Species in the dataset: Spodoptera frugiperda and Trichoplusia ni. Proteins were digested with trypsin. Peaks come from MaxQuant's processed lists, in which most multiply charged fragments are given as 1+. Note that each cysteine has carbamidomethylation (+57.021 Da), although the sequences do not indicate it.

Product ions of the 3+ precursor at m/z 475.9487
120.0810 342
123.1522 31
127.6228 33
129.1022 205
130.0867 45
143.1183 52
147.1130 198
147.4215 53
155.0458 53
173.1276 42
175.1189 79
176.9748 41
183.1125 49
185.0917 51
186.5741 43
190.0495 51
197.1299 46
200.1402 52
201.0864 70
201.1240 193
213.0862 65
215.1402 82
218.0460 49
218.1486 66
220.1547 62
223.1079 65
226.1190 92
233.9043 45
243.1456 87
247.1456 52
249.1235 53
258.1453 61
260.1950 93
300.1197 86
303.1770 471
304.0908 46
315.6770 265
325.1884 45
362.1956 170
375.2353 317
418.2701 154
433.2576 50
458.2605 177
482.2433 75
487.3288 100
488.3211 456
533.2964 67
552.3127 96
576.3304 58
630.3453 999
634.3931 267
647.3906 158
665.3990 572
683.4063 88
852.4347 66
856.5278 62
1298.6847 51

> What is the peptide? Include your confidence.
EVVNKLIPDSIAK [0.99]

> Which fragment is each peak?
129.1022 y1-H2O; 130.0867 y1-NH3; 147.1130 y1; 200.1402 y2-H2O; 201.1240 a2; 218.1486 y2; 258.1453 y5-H2O++; 300.1197 int. PDS; 315.6770 y6++; 418.2701 y4; 533.2964 y5; 552.3127 b5-H2O; 630.3453 y6; 665.3990 b6-H2O; 683.4063 b6; 856.5278 y8

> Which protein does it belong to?
Small ribosomal subunit protein eS1 (Q95V35, Spodoptera frugiperda), residues 186 to 198.